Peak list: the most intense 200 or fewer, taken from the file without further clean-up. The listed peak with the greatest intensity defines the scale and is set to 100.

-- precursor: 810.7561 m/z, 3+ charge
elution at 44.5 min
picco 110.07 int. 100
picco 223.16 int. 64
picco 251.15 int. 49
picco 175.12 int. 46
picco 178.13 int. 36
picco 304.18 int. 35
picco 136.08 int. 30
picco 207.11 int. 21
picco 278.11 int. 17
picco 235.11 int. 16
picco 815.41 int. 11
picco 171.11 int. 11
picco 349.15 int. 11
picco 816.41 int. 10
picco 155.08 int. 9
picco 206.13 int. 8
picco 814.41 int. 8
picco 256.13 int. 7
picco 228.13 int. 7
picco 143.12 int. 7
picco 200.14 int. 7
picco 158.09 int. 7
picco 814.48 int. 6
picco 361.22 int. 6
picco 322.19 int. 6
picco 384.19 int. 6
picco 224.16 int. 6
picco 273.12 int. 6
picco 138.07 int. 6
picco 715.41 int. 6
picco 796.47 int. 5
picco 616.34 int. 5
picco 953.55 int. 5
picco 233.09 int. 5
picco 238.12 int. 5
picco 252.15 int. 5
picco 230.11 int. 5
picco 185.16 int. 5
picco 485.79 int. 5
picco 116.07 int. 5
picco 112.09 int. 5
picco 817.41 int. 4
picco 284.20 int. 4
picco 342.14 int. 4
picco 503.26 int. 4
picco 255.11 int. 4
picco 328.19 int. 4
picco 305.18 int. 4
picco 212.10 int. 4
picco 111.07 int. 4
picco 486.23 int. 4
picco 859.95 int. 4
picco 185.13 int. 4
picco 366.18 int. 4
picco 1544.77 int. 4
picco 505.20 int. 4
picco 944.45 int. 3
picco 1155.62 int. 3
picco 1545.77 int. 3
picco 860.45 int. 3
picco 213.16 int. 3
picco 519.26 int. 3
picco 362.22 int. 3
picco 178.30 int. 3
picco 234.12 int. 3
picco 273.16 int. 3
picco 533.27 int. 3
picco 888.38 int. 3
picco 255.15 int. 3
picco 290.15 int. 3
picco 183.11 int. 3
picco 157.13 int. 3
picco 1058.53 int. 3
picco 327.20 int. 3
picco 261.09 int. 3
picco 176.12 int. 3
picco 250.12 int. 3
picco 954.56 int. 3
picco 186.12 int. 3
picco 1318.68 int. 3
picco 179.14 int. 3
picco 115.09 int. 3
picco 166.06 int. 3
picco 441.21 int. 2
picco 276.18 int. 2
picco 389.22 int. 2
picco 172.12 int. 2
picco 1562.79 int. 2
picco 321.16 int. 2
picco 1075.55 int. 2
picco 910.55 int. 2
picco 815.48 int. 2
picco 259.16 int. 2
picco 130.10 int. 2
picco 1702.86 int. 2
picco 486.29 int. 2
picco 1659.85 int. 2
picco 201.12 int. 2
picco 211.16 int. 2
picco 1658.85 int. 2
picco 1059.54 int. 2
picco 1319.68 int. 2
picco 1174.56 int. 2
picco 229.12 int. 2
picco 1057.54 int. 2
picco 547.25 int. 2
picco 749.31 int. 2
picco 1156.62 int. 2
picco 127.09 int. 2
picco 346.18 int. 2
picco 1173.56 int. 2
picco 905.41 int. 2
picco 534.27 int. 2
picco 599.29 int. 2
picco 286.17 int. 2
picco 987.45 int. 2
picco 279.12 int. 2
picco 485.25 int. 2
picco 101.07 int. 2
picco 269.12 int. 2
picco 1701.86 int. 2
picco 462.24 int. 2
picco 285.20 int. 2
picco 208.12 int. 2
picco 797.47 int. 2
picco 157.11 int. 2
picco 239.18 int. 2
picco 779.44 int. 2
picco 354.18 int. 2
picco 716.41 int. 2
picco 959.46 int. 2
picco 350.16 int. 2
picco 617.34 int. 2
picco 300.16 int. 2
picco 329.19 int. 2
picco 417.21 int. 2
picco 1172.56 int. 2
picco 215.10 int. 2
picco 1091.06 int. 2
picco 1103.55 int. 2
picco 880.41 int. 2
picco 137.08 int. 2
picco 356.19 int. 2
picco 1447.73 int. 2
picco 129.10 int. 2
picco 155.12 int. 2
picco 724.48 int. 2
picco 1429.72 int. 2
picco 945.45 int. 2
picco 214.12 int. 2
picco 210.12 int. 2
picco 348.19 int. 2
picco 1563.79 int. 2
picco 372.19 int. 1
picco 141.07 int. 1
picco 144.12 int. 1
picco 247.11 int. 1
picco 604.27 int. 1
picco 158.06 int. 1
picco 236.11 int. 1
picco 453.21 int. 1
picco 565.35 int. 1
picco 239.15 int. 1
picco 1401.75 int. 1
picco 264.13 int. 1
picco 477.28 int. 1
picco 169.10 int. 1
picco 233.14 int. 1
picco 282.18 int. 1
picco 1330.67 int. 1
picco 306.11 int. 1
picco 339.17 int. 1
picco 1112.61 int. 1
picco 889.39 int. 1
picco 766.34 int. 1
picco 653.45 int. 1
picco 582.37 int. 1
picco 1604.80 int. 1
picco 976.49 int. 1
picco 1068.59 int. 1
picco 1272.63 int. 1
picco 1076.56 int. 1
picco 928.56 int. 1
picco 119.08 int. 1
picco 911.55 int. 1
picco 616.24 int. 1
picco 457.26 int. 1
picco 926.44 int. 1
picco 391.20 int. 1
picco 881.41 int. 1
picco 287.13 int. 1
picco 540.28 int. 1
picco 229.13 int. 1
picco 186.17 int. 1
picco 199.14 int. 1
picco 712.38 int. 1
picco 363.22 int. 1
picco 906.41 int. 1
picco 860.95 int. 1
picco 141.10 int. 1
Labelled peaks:
| m/z | ion |
|---|---|
| 175.12 | y1 +R |
| 290.15 | y2 +D |
| 389.22 | y3 +V |
| 503.26 | y4 +N |
| 616.34 | y5 +L |
| 715.41 | y6 +V |
| 814.48 | y7 +V |
| 485.79 | y8^2 +R |
| 859.95 | y15^2 |
| 251.15 | b2 +HL |
| 322.19 | b3 +A |
| 485.25 | b4 +Y |
| 599.29 | b5 +N |
| 712.38 | b6 +L |
| 157.11 | y1-H2O |
| 158.09 | y1-NH3 |
| 273.12 | y2-NH3 |
| 372.19 | y3-NH3 |
| 486.23 | y4-NH3 |
| 796.47 | y7-H2O |
| 953.55 | y8-NH3 |
| 477.28 | y8-NH3^2 |
| 1068.59 | y9-NH3 |
| 1155.62 | y10-NH3 |
| 1318.68 | y11-NH3 |
| 1604.80 | y14-NH3 |
| 1701.86 | y15-NH3 |
| 233.14 | b2-H2O |
| 304.18 | b3-H2O |
| 234.12 | b4-H2O^2 |
| 223.16 | a2 |
| 457.26 | a4 |
| 127.09 | internal PG-CO |
| 155.08 | internal PG |
| 157.13 | internal LA-CO |
| 185.13 | internal LA |
| 185.16 | internal VL-CO |
| 186.12 | internal NV-CO |
| 199.14 | internal VV |
| 200.14 | internal NL-CO |
| 207.11 | internal AY-CO |
| 212.10 | internal TQ-H2O |
| 213.16 | internal VL |
| 214.12 | internal NV |
| 215.10 | internal VD |
| 228.13 | internal NL |
| 230.11 | internal TQ |
| 235.11 | internal AY |
| 238.12 | internal PGT-H2O |
| 250.12 | internal YN-CO |
| 256.13 | internal PGT |
| 269.12 | internal GTQ-H2O |
| 278.11 | internal YN |
| 287.13 | internal GTQ |
| 327.20 | internal VLN |
| 348.19 | internal LAY |
| 349.15 | internal AYN |
| 384.19 | internal PGTQ |
| 391.20 | internal YNL |
| 462.24 | internal LAYN |
| 547.25 | internal PGTQY |
| 101.07 | Imm-Q |
| 110.07 | Imm-H |
| 112.09 | Imm-R-NH3 |
| 136.08 | Imm-Y |
| 111.07 | Imm-H 13C |
| 137.08 | Imm-Y 13C |
| 176.12 | y1 13C |
| 186.17 | internal VL-CO 13C |
| 208.12 | internal AY-CO 13C |
| 224.16 | a2 13C |
| 236.11 | internal AY 13C |
| 252.15 | b2 13C |
| 279.12 | internal YN 13C |
| 305.18 | b3-H2O 13C |
| 350.16 | internal AYN 13C |
| 486.29 | y8^2 13C |
| 617.34 | y5 13C |
| 716.41 | y6 13C |
| 797.47 | y7-H2O 13C |
| 815.48 | y7 13C |
| 860.45 | y15^2 13C |
| 860.95 | y15^2 13C2 |
| 954.56 | y8-NH3 13C |
| 1156.62 | y10-NH3 13C |
| 1319.68 | y11-NH3 13C |
| 1702.86 | y15-NH3 13C |
Best match: HLAYNLPGTQYSDRVVLNVDR (99%)
PTMs: none
Theoretical neutral mass: 2429.2452 Da
Matched intensity: 66%
Bonds covered: 13 of 20
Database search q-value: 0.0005
From protein: Basement membrane-specific heparan sulfate proteoglycan core protein-like (O3P69_003489, A0AAW0UHW4)
Residues: 2139-2159
Taxon: Scylla paramamosain
Residues whose order the peaks leave open: H1-L2, P7-D13

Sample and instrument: The sample originates from Scylla paramamosain. The proteins had been digested by trypsin. Fragmentation by HCD; spectra measured on Orbitrap Fusion Lumos.